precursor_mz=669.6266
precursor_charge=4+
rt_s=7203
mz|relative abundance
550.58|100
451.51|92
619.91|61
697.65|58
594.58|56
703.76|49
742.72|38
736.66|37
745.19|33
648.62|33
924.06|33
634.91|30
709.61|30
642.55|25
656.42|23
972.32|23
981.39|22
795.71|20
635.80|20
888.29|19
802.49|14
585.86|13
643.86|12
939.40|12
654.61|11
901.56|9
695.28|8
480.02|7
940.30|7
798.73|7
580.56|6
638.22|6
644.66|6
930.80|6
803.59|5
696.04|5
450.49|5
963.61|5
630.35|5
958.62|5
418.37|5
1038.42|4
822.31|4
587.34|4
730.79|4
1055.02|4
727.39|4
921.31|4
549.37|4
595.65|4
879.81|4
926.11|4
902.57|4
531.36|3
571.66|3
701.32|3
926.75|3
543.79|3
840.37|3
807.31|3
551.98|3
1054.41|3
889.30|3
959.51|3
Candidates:
1. [+304.2071]-ILVGDVGQTVDDPYTTFVK[+304.2071]: 99%
Chemical formula: C110[13C]14H197N23[15N]4O37
Theoretical neutral mass: 2674.4715 Da
Precursor mass error: +2.2 ppm
Share of listed intensity explained: 45%
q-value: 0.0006
Residues whose order the peaks leave open: L2-D5, D11-T16
Explained peaks:
418.37  b1
451.51  y1
550.58  y2
594.58  b9++
643.86  b10++
695.28  y9++
697.65  y3
745.19  y10++
795.71  y11++
802.49  b5
803.59  b5 isotope
888.29  y13++
901.56  b6
902.57  b6 isotope
958.62  b7
959.51  b7 isotope
981.39  b16-H2O++

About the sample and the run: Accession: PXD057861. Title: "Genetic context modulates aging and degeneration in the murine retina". The sample under study is from Mus musculus. The sample: material: retina; mixed conditions: nine mouse strains at 4, 12 and 18 months, both sexes, plus pooled carrier channel. Cleavage enzyme: trypsin. Instrument: Orbitrap Eclipse, CID. Expect fragment mass errors of up to 0.5 m/z.